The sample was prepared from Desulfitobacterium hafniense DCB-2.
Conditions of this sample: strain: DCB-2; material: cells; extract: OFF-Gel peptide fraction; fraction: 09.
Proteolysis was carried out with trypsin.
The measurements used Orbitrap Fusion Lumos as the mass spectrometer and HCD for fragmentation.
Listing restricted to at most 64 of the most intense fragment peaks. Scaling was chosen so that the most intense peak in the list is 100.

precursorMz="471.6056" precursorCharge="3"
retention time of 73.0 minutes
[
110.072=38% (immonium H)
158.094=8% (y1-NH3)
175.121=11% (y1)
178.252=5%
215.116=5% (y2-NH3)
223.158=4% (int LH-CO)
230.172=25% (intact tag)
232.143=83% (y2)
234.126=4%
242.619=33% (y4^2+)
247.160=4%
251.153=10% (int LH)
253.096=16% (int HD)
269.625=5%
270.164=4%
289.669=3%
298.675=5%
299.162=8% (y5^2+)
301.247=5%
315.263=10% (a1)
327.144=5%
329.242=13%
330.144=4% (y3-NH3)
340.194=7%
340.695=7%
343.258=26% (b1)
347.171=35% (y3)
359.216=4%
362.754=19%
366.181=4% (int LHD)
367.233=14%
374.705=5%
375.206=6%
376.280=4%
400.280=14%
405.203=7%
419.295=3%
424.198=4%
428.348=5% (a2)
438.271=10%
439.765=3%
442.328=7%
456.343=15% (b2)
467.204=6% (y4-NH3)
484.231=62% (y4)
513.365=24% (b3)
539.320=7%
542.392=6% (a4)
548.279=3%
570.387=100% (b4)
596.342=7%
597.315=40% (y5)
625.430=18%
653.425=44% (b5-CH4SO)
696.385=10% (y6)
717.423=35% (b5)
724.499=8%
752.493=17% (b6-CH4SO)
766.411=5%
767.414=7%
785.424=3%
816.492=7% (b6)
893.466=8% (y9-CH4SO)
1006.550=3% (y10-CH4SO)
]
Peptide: [TMT6plex]-LIGGM[Oxidation]VLHDGR
Probability: 99%
Other possibilities: -
Formula: C58[13C]4H106N17[15N]O17S | Intensity explained: 76% | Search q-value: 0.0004 | From protein: Protein translocase subunit SecA (secA, Q24MT3) | Residues: 85-95 | Peptide ends: one end was not made by the enzyme | Residues whose order the peaks leave open: none